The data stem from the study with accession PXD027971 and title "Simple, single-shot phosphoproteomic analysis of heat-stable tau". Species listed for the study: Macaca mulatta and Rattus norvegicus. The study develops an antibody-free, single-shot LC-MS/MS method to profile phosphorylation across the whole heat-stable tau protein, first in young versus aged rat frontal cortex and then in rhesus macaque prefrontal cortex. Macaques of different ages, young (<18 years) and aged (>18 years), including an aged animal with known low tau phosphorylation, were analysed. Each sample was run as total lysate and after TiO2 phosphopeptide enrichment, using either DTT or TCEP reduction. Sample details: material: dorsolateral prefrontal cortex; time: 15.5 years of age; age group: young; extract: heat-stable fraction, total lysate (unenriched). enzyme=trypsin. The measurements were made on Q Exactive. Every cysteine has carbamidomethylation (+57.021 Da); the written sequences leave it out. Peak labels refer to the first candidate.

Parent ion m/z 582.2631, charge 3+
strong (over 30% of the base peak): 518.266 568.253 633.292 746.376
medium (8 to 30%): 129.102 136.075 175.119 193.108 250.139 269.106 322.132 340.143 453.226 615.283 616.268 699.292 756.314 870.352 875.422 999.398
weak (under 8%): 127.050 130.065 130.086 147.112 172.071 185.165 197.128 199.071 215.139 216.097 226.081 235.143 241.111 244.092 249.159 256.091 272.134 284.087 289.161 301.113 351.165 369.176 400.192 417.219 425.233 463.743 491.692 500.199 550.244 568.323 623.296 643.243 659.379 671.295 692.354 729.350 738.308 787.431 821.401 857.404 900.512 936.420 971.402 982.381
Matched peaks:
633.292	y5
518.266	y4
568.253	b5
746.376	y6
269.106	b2
999.398	b9
756.314	b7
870.352	b8
175.119	y1
699.292	b6
453.226	b4
615.283	y5-H2O
875.422	y7
340.143	b3
322.132	b3-H2O
616.268	y5-NH3
417.219	y3
226.081	internal NE-H2O
289.161	y2
500.199	b9^2
550.244	b5-H2O
244.092	internal NE
172.071	internal GN
272.134	y2-NH3
400.192	y3-NH3
738.308	b7-H2O
971.402	a9
857.404	y7-H2O
982.381	b9-NH3
241.111	a2
729.350	y6-NH3
671.295	a6
216.097	internal NE-CO
425.233	a4
301.113	internal GNE
491.692	b9-NH3^2
Best candidate: HMALDMGNEIDTQNR (prob. 99%)
Formula: C69H113N23O26S2; Precursor error: +0.4 ppm; Explained intensity: 81%; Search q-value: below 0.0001; Neutral mass: 1743.767 Da